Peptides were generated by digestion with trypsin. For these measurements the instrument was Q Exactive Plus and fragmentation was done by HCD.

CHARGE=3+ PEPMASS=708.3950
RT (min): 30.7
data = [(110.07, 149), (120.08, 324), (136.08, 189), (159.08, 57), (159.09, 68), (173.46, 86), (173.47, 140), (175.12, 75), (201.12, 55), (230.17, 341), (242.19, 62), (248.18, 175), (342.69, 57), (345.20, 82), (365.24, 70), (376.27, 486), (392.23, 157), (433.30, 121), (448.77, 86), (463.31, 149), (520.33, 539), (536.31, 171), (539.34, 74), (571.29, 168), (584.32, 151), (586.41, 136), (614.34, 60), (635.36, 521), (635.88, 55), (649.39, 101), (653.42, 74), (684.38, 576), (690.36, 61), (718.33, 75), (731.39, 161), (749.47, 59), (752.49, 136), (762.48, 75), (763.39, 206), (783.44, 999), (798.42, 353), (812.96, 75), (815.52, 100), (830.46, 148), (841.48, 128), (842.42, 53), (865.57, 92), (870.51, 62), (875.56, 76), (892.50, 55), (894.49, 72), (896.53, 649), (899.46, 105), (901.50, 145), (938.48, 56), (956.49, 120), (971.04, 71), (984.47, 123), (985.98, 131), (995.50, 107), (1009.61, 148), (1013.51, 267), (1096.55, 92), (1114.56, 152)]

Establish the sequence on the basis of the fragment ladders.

Neutral mass 2122.163 Da (precursor m/z 708.3950, 3+).

y-ion ladder, read starting at the C-terminus, from H2O plus a proton (19.018):
y1 376.27: +357.25 = K(+229.16)
y2 463.31: +87.04 = S
y3 520.33: +57.02 = G
y4 635.36: +115.03 = D
y5 798.42: +163.06 = Y
y6 899.46: +101.04 = T
y7 956.49: +57.03 = G
y8 1013.51: +57.02 = G
y9 1114.56: +101.05 = T
End of the y ladder to MH+: 1008.61 = an unread stretch

Stepping through the b ions from the N-terminus, beginning from a proton (1.007):
b1 345.20: +344.19 = D with the terminal +229.16
b3 571.29: +226.09 = maybe E + P; order not shown
b4 684.38: +113.09 = L/I
b5 783.44: +99.06 = V
b6 896.53: +113.09 = L/I
b7 1009.61: +113.08 = L/I

From these steps alone: [TMT6plex]-D[226.09 Da]LVLLTGGTYDGSK[TMT6plex]. I and L are not distinguished.

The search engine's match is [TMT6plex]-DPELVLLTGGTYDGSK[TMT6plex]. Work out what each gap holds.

- PE: calculated 226.095, observed 226.09
Peptide mass: 2122.156 Da (calculated).

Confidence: very strong, 99%
Peak labels: y1 = 376.27, y2 = 463.31, y3 = 520.33, y4 = 635.36, y5 = 798.42, y6 = 899.46, y7 = 956.49, y8 = 1013.51, y9 = 1114.56, b1 = 345.20, b3 = 571.29, b4 = 684.38, b5 = 783.44, b6 = 896.53, b7 = 1009.61, y7-H2O = 938.48, y8-H2O = 995.50, y9-H2O = 1096.55, int TG = 159.08, Imm-Y = 136.08, tag ion = 230.17